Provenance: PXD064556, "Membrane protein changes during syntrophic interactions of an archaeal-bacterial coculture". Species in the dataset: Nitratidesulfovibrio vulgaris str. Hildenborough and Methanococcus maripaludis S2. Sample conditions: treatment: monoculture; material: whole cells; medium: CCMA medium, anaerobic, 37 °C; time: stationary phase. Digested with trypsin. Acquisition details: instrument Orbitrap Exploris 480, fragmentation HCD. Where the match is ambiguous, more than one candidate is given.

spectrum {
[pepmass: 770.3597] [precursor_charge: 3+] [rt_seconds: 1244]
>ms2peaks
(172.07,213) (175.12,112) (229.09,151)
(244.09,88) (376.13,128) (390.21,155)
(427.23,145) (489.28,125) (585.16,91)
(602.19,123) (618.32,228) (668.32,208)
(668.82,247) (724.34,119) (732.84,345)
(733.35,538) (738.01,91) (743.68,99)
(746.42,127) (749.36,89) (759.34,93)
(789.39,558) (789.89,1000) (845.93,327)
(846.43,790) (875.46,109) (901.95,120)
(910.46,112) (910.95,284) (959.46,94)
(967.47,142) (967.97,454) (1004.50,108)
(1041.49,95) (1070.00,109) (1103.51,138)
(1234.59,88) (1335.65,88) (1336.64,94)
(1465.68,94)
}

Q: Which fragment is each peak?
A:
- 175.12: y1
- 390.21: y3
- 489.28: y4
- 618.32: y5
- 746.42: y6
- 875.46: y7
- 1004.50: y8
- 1234.59: y10
- 1335.65: y11
- 668.32: y11²⁺
- 732.84: y12²⁺
- 789.39: y13²⁺
- 845.93: y14²⁺
- 910.46: y15²⁺
- 967.47: y16²⁺
- 172.07: b2
- 229.09: b3
- 376.13: b4
- 602.19: b6-NH3
- 244.09: NE internal
- 668.82: y11²⁺ 13C
- 733.35: y12²⁺ 13C
- 789.89: y13²⁺ 13C
- 1336.64: y11 13C

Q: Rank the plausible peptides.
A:
- NGGM[Oxidation]NEIIETTEEEKEVSQR	firm, 99%